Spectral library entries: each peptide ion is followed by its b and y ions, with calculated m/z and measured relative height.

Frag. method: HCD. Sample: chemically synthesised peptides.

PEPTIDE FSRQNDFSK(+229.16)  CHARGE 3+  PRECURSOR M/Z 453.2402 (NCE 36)
• 232.158 — 1 y2++
• 235.108 — 6 b2
• 363.205 — 1 y4++
• 374.672 — 6 b6++
• 376.276 — 44 y1
• 391.209 — 6 b3
• 463.308 — 100 y2
• 562.307 — 5 y7++
• 605.823 — 13 y8++
• 610.376 — 17 y3
• 633.310 — 8 b5
• 725.403 — 2 y4
• 748.337 — 41 b6
• 895.406 — 1 b7

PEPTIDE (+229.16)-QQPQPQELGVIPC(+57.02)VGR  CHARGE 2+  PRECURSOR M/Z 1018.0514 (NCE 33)
• 175.119 — 8 y1
• 232.140 — 6 y2
• 331.209 — 4 y3
• 358.229 — 61 b1
• 486.287 — 100 b2
• 491.239 — 2 y4
• 583.340 — 5 b3
• 588.292 — 62 y5
• 662.856 — 4 y12++
• 701.376 — 13 y6
• 711.399 — 44 b4
• 800.445 — 4 y7
• 839.441 — 1 y15++
• 857.466 — 14 y8
• 936.510 — 4 b6
• 970.550 — 15 y9
• 1065.553 — 10 b7
• 1099.593 — 5 y10
• 1178.637 — 4 b8
• 1227.651 — 2 y11
• 1235.658 — 5 b9
• 1324.704 — 33 y12
• 1334.727 — 10 b10
• 1447.811 — 11 b11
• 1452.763 — 1 y13
• 1549.816 — 32 y14
• 1677.874 — 4 y15

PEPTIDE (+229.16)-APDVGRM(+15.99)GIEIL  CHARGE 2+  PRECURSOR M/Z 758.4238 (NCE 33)
• 132.102 — 2 y1
• 245.186 — 6 y2
• 301.207 — 100 b1
• 398.260 — 1 b2
• 413.243 — 10 b6++
• 486.760 — 4 b7++
• 513.287 — 73 b3
• 515.271 — 1 b8++
• 571.813 — 3 b9++
• 608.324 — 3 y11++
• 612.355 — 5 b4
• 636.334 — 31 b10++
• 669.377 — 5 b5
• 692.876 — 18 b11++
• 825.478 — 2 b6
• 904.492 — 2 y8
• 1003.560 — 16 y9
• 1215.640 — 15 y11

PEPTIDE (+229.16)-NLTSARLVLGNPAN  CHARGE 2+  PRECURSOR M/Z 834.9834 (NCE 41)
• 133.061 — 8 y1
• 204.098 — 18 y2
• 301.151 — 71 y3
• 344.213 — 100 b1
• 415.194 — 3 y4
• 493.303 — 16 b7++
• 542.837 — 20 b8++
• 558.345 — 38 b3
• 599.379 — 11 b9++
• 627.890 — 29 b10++
• 645.377 — 29 b4
• 684.912 — 79 b11++
• 716.414 — 22 b5
• 733.438 — 42 b12++
• 768.957 — 11 b13++
• 872.515 — 8 b6
• 953.553 — 3 y9
• 985.599 — 3 b7
• 1024.590 — 4 y10
• 1084.668 — 5 b8
• 1111.622 — 6 y11
• 1212.670 — 10 y12
• 1254.773 — 5 b10
• 1325.754 — 7 y13
• 1368.816 — 18 b11

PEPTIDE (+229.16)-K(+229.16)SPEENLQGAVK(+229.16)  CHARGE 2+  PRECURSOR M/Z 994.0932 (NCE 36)
• 376.276 — 100 y1
• 475.344 — 39 y2
• 546.381 — 20 y3
• 572.324 — 8 b6++
• 587.428 — 85 b1
• 603.403 — 50 y4
• 628.866 — 12 b7++
• 674.460 — 46 b2
• 692.895 — 16 b8++
• 721.406 — 26 b9++
• 731.461 — 26 y5
• 756.925 — 30 b10++
• 806.459 — 11 b11++
• 844.545 — 16 y6
• 900.555 — 20 b4
• 958.588 — 20 y7
• 1029.598 — 24 b5
• 1087.631 — 16 y8
• 1143.641 — 30 b6
• 1216.673 — 3 y9
• 1256.725 — 21 b7
• 1313.726 — 44 y10
• 1384.784 — 27 b8
• 1400.758 — 37 y11
• 1441.805 — 16 b9
• 1512.842 — 27 b10
• 1611.911 — 22 b11

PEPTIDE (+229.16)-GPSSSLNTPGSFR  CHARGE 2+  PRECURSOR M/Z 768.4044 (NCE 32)
• 175.119 — 77 y1
• 287.192 — 100 b1
• 322.187 — 8 y2
• 471.276 — 15 b3
• 558.308 — 23 b4
• 563.294 — 62 y5
• 625.312 — 8 y12++
• 645.341 — 31 b5
• 664.341 — 15 y6
• 758.425 — 31 b6
• 778.384 — 15 y7
• 872.468 — 54 b7
• 891.468 — 8 y8
• 973.515 — 62 b8
• 978.500 — 15 y9
• 1065.532 — 15 y10
• 1214.621 — 8 b11
• 1249.617 — 31 y12
• 1361.690 — 15 b12

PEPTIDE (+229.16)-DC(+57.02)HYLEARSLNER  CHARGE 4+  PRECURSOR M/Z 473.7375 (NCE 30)
• 175.119 — 14 y1
• 304.162 — 2 y2
• 321.647 — 54 b3++
• 345.197 — 48 b1
• 403.179 — 26 b4++
• 417.554 — 2 y10+++
• 418.204 — 5 y3
• 423.233 — 59 y7++
• 425.543 — 3 b8+++
• 454.554 — 1 b9+++
• 459.721 — 9 b5++
• 463.241 — 15 y11+++
• 487.754 — 39 y8++
• 492.249 — 1 b10+++
• 505.228 — 23 b2
• 516.584 — 39 y12+++
• 524.242 — 10 b6++
• 530.263 — 2 b11+++
• 531.289 — 2 y4
• 544.296 — 100 y9++
• 559.761 — 1 b7++
• 573.277 — 3 b12+++
• 618.321 — 4 y5
• 625.828 — 76 y10++
• 642.287 — 21 b3
• 694.357 — 2 y11++

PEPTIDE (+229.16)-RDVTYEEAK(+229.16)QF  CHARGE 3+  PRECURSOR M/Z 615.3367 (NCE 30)
• 166.086 — 16 y1
• 251.153 — 69 b2++
• 294.145 — 20 y2
• 300.687 — 5 b3++
• 351.211 — 16 b4++
• 386.271 — 5 b1
• 432.742 — 27 b5++
• 497.264 — 100 b6++
• 501.298 — 4 b2
• 561.785 — 91 b7++
• 597.304 — 51 b8++
• 651.403 — 53 y3
• 701.414 — 7 b4
• 722.440 — 48 y4
• 775.933 — 52 b9++
• 839.962 — 8 b10++
• 851.482 — 35 y5
• 864.478 — 5 b5
• 980.525 — 13 y6
• 993.520 — 5 b6

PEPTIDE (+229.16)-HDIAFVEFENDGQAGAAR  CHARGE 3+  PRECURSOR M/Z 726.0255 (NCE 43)
• 175.119 — 29 y1
• 184.118 — 2 b1++
• 241.632 — 13 b2++
• 246.156 — 8 y2
• 298.174 — 28 b3++
• 317.193 — 5 y3
• 333.692 — 33 b4++
• 367.229 — 18 b1
• 374.215 — 21 y4
• 407.226 — 8 b5++
• 445.252 — 19 y5
• 456.761 — 1 b6++
• 482.256 — 98 b2
• 521.282 — 1 b7++
• 573.310 — 4 y6
• 595.340 — 51 b3
• 630.332 — 53 y7
• 666.377 — 100 b4
• 745.359 — 11 y8
• 813.446 — 46 b5
• 859.402 — 16 y9
• 912.514 — 9 b6
• 988.444 — 7 y10
• 1041.557 — 7 b7
• 1135.513 — 6 y11
• 1264.555 — 3 y12

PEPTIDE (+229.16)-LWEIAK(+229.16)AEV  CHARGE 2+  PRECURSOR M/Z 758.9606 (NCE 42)
• 343.254 — 100 b1
• 529.334 — 32 b2
• 600.381 — 19 b6++
• 635.900 — 8 b7++
• 658.376 — 90 b3
• 675.424 — 24 y4
• 700.421 — 15 b8++
• 746.461 — 32 y5
• 771.460 — 38 b4
• 842.497 — 28 b5
• 859.545 — 28 y6
• 988.588 — 13 y7
• 1174.667 — 13 y8

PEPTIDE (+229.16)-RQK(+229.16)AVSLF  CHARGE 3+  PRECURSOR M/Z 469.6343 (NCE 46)
• 166.086 — 100 y1
• 193.639 — 12 b1++
• 257.669 — 8 b2++
• 279.170 — 11 y2
• 386.271 — 60 b1
• 436.298 — 25 b3++
• 471.816 — 68 b4++
• 514.330 — 55 b2
• 521.350 — 32 b5++
• 564.866 — 18 b6++
• 942.625 — 9 b4

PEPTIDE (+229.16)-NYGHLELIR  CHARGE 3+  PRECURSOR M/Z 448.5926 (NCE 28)
• 175.119 — 19 y1
• 288.203 — 6 y2
• 322.211 — 3 y5++
• 344.213 — 11 b1
• 351.182 — 100 b4++
• 390.740 — 19 y6++
• 401.287 — 27 y3
• 407.724 — 16 b5++
• 419.251 — 3 y7++
• 472.245 — 28 b6++
• 500.782 — 2 y8++
• 507.276 — 12 b2
• 528.787 — 10 b7++
• 530.330 — 75 y4
• 564.298 — 86 b3
• 585.329 — 1 b8++
• 643.414 — 65 y5
• 701.357 — 17 b4
• 780.473 — 3 y6
• 837.494 — 1 y7

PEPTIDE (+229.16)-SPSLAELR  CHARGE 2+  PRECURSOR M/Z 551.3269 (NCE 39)
• 175.119 — 54 y1
• 288.203 — 100 y2
• 317.202 — 42 b1
• 393.229 — 1 y7++
• 417.246 — 2 y3
• 488.283 — 3 y4
• 501.287 — 14 b3
• 601.367 — 3 y5
• 614.371 — 31 b4
• 685.408 — 37 b5
• 688.399 — 5 y6
• 785.452 — 40 y7
• 814.451 — 58 b6
• 927.535 — 8 b7

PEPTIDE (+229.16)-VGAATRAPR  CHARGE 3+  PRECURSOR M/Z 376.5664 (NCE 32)
• 172.108 — 4 y3++
• 175.119 — 74 y1
• 272.172 — 30 y2
• 329.239 — 10 b1
• 343.209 — 39 y3
• 386.260 — 46 b2
• 393.245 — 26 b6++
• 400.230 — 29 y8++
• 428.764 — 11 b7++
• 457.297 — 100 b3
• 477.290 — 16 b8++
• 528.334 — 53 b4
• 600.358 — 5 y5
• 629.382 — 10 b5
• 799.453 — 11 y8